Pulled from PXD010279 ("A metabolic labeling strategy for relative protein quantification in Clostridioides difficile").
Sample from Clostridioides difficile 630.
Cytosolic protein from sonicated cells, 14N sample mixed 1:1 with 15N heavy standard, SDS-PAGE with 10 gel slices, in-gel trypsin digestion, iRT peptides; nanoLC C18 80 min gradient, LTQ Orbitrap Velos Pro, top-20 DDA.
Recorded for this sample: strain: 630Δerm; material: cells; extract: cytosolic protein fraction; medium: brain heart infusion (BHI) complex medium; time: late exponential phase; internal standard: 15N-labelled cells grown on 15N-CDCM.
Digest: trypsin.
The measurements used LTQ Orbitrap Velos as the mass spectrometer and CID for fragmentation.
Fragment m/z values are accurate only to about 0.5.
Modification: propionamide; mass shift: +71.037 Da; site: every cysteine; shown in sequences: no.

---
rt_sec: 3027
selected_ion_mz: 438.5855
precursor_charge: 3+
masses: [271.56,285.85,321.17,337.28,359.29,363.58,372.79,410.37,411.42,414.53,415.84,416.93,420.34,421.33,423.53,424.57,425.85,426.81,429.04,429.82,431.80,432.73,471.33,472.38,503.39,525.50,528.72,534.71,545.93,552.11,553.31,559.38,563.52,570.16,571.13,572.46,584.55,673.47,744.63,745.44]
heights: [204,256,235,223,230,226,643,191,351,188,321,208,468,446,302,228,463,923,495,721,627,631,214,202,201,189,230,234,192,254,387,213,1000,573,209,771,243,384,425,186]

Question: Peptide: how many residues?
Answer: 13 amino acid residues.

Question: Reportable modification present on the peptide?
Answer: No, nothing to report.

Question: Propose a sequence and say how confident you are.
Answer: GIENGVANSILVK
Probability correct: 99%
Other candidates: nothing close

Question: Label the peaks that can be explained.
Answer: 359.29 -> y3 | 559.38 -> y5 | 673.47 -> y6 | 337.28 -> y6^2 | 744.63 -> y7 | 372.79 -> y7^2 | 572.46 -> y11^2 | 471.33 -> b5 | 570.16 -> b6 | 285.85 -> b6^2 | 321.17 -> b7^2 | 534.71 -> b11^2 | 584.55 -> b12^2 | 432.73 -> p-H2O^3 | 571.13 -> b6+i | 745.44 -> y7+i

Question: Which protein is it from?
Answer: Enolase (eno, Q181T5), residues 327 to 339.